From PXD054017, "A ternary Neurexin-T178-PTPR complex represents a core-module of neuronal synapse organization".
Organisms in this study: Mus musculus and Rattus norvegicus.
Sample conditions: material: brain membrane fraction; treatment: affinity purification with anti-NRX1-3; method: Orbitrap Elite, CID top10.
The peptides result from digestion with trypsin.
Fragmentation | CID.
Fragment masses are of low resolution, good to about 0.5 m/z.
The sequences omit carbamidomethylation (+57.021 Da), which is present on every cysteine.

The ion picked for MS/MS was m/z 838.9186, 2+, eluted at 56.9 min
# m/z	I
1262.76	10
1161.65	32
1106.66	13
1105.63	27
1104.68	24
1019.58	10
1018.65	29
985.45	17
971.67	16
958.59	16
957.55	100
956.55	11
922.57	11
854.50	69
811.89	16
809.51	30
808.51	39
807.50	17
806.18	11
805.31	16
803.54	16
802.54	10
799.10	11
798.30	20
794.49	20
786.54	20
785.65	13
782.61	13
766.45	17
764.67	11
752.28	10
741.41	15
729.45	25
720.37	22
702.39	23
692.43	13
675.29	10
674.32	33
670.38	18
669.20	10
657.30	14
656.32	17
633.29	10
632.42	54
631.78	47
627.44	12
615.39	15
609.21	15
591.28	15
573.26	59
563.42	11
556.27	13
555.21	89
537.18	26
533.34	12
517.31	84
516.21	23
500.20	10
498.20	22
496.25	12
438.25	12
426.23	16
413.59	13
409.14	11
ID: [Formyl]-TLGDTGFMPPDKITR - 85%
PTMs: formylation on the N-terminus
Formula: C73H117N19O24S
Precursor mass error: -0.8 ppm
Intensity explained: 46%
Annotation: y8+ 957.55 | b6-H2O+ 555.21 | y4+ 517.31 | b6+ 573.26 | y5+ 632.42 | y11++ 631.78 | y10+ 1161.65 | y6+ 729.45 | y9+ 1104.68 | b7-H2O+ 702.39 | b5+ 516.21 | b5-H2O+ 498.20 | b7+ 720.37 | y8+ 13C 958.59 | y5-NH3+ 615.39 | b6-H2O+ 13C 556.27 | y11+ 1262.76 | y5+ 13C 633.29